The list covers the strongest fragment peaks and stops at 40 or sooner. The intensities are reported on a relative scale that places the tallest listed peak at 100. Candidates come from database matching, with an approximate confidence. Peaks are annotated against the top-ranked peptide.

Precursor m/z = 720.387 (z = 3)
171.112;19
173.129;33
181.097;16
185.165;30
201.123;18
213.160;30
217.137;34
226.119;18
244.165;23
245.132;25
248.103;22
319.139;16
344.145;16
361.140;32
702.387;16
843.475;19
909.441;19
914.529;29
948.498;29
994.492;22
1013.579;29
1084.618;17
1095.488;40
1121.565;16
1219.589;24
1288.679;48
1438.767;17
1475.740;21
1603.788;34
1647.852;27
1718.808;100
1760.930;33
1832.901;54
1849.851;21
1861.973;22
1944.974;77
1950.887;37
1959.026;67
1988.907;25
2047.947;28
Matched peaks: 173.129 a2, 201.123 b2, 914.529 y9, 1647.852 y15, 1760.930 y16, 1861.973 y17, 1959.026 y18
Shortlist:
#1 SLPTLGFTHYQPAQLTTVGK (confidence 90%)
Modifications: none; Molecular formula: C99H155N25O29; Share of listed intensity explained: 19%; Bonds covered: 5 of 19; Residues whose order the peaks leave open: S1-L2, G6-Q11, P12-K20

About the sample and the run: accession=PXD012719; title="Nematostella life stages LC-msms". The specimen is from Nematostella vectensis. The protease here was trypsin. The mass spectrometer used for acquisition was Q Exactive. Multiply charged fragments may be listed at their singly charged m/z, since the data were charge-deconvoluted.